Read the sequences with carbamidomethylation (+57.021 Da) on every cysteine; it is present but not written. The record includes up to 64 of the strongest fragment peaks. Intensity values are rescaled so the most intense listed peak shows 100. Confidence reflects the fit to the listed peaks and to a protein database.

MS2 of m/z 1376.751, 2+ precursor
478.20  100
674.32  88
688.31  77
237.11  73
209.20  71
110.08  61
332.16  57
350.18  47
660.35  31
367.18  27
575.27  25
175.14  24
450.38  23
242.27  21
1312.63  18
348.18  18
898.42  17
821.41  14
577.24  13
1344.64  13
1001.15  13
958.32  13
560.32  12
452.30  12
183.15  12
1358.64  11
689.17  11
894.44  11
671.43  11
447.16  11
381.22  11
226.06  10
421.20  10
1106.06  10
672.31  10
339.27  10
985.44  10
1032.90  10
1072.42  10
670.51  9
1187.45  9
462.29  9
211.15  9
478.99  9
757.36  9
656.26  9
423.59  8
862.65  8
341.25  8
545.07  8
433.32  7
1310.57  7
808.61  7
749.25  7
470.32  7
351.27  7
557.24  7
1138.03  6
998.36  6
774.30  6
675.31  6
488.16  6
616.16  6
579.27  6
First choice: HVLQPLPLSSPAVIITQHM[Oxidation]PPGFTR (confident)
Molecular formula: C126H202N34O33S; Calculated mass: 2751.4894 Da; Explained intensity: 64%; Bonds covered: 14 of 24; Order not shown by the fragments: H1-V2, P7-L8, P11-I15, T16-Q17, P21-T24
Assigned peaks:
y1: 175.14
a2: 209.20
b2: 237.11
b3-H2O: 332.16
b3: 350.18
b3 isotope: 351.27
y4-H2O: 462.29
b4: 478.20
b5-H2O: 557.24
y5-NH3: 560.32
b5: 575.27
y5: 577.24
y6-H2O: 656.26
a6: 660.35
b6-NH3: 671.43
y6: 674.32
y6 isotope: 675.31
b6: 688.31
b6 isotope: 689.17
a7 or y13^2: 757.36
y7: 821.41
b8: 898.42
y8: 958.32
b9: 985.44
y19^2: 1032.90
b10: 1072.42
y21^2: 1138.03
y10: 1187.45

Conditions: The sample analysed here came from Salmonella phage SPN3US. Sample conditions: material: cells; medium: M9CA medium with glucose. The proteins had been digested by trypsin. The peptides were measured on Orbitrap Fusion Lumos. Fragment masses are of low resolution, good to about 0.5 m/z.